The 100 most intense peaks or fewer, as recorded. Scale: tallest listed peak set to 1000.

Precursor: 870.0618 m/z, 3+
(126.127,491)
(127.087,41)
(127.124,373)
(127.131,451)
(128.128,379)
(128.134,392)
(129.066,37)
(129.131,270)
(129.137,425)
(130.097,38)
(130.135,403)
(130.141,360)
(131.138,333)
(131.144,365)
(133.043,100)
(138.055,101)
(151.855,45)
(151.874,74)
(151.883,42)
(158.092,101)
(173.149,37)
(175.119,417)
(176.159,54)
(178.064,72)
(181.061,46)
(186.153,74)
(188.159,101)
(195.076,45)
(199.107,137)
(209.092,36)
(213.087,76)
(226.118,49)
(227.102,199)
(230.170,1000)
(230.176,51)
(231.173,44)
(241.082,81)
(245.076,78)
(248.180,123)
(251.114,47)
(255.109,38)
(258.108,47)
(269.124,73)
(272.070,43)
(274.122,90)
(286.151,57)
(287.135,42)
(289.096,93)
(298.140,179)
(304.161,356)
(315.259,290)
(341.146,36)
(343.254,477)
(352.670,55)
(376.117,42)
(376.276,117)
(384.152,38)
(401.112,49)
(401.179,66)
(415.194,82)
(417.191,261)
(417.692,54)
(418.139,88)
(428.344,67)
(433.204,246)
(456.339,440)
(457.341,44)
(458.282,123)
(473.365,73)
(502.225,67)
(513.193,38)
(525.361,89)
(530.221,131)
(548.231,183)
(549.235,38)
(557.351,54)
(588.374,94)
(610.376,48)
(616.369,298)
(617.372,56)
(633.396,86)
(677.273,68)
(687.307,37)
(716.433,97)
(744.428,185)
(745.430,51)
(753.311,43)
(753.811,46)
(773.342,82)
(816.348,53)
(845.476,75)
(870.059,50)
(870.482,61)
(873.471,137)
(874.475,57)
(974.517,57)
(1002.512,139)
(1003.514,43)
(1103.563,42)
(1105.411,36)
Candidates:
1. [TMT6plex]-LLC[Carbamidomethyl]QEETPEAMEDERDEER [firm, 99%]
Molecular formula: C102[13C]4H171N28[15N]O43S2
Bond coverage: 13 of 18
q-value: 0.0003
Protein match: U6 small nuclear RNA (adenine-(43)-N(6))-methyltransferase (Mettl16, D3Z9M1)
Organism: Rattus norvegicus
Marked peaks: 126.127 [reporter ion] | 127.124 [reporter ion] | 127.131 [reporter ion] | 128.128 [reporter ion] | 128.134 [reporter ion] | 129.131 [reporter ion] | 129.137 [reporter ion] | 130.135 [reporter ion] | 130.141 [reporter ion] | 131.138 [reporter ion] | 131.144 [reporter ion] | 133.043 [imm C(cam)] | 158.092 [y1-NH3] | 175.119 [y1] | 199.107 [TP internal] | 209.092 [PE-H2O internal] | 227.102 [PE internal] | 230.170 [cleaved tag] | 231.173 [cleaved tag+i] | 245.076 [ED internal] | 258.108 [QE internal] | 274.122 [LC[Carbamidomethyl] internal] | 286.151 [y2-H2O] | 287.135 [y2-NH3] | 289.096 [C[Carbamidomethyl]Q internal] | 298.140 [PEA internal] | 304.161 [y2] | 315.259 [a1] | 343.254 [b1] | 352.670 [y5(2+)] | 376.117 [MED internal] | 401.179 [DER internal] | 415.194 [y3-H2O] | 417.191 [y6(2+)] | 417.692 [y6(2+)+i] | 418.139 [C[Carbamidomethyl]QE internal] | 428.344 [a2] | 433.204 [y3] | 456.339 [b2] | 457.341 [b2+i] | 530.221 [y4-H2O] | 548.231 [y4] | 549.235 [y4+i] | 588.374 [a3] | 616.369 [b3] | 617.372 [b3+i] | 687.307 [y5-NH3] | 716.433 [a4] | 744.428 [b4] | 745.430 [b4+i] | 753.311 [y12(2+)] | 753.811 [y12(2+)+i] | 816.348 [y6-NH3] | 845.476 [a5] | 870.059 [precursor(3+)] | 873.471 [b5] | 874.475 [b5+i] | 974.517 [a6] | 1002.512 [b6] | 1003.514 [b6+i] | 1103.563 [b7]

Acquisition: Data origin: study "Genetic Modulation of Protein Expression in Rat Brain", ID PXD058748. Sample species: Rattus norvegicus. Sample conditions: material: whole brain. Digestion of the proteins employed trypsin. Instrument used: Orbitrap Fusion. Fragmentation used: HCD.